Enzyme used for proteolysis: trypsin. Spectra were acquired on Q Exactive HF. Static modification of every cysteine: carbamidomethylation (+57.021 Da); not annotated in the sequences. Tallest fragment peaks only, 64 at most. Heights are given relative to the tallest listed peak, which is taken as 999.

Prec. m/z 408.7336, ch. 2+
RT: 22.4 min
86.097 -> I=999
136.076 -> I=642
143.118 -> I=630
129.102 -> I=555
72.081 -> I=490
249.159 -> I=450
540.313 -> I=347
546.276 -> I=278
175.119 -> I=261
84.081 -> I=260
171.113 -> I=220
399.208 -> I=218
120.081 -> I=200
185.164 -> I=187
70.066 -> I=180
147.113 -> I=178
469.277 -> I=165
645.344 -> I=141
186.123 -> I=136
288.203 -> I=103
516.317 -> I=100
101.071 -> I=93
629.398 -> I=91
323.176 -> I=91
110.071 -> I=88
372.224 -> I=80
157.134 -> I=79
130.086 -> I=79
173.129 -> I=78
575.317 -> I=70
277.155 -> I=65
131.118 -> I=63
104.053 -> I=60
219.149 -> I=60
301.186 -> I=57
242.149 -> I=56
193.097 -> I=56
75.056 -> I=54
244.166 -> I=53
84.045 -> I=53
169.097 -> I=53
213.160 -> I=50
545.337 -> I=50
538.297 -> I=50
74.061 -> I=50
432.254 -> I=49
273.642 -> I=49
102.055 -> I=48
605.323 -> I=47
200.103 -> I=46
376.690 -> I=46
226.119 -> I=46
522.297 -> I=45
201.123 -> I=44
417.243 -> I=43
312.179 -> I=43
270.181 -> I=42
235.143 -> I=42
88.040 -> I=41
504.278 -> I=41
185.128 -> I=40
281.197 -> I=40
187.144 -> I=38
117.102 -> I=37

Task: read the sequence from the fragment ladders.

The precursor sits at m/z 408.7336 with charge 2+, so the neutral mass is 815.453 Da.

Starting from water plus a proton (19.018), the y series reads from the C-terminus:
y1 147.113: +128.095 = K
y2 244.166: +97.053 = P
y3 301.186: +57.020 = G
y4 372.224: +71.038 = A
y5 469.277: +97.053 = P
y6 540.313: +71.036 = A
How far from the last y ion to MH+? 276.15 = a gap (could be L/I + Y, in either order)

Putting the steps together: <276.15>APAGPK. This is not a full sequence.

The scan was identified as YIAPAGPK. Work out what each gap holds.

- YI: calculated 276.147, observed 276.15
Peptide mass: 815.454 Da (calculated).

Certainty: confident
Fragment ions: imm P at 70.066; imm K-NH3 at 84.081; imm L/I at 86.097; y1-H2O at 129.102; y1-NH3 at 130.086; imm Y at 136.076; y1 at 147.113; int PAG at 226.119; y5^2+ at 235.143; y2 at 244.166; a2 at 249.159; b2 at 277.155; y3 at 301.186; y4 at 372.224; y5 at 469.277; y6 at 540.313
Apparently also in the isolation window: GIVFSHR (2+, m/z 408.23): b2 at 171.113; y1 at 175.119; b3 at 270.181; y2 at 312.179; y3 at 399.208; y4 at 546.276; y5 at 645.344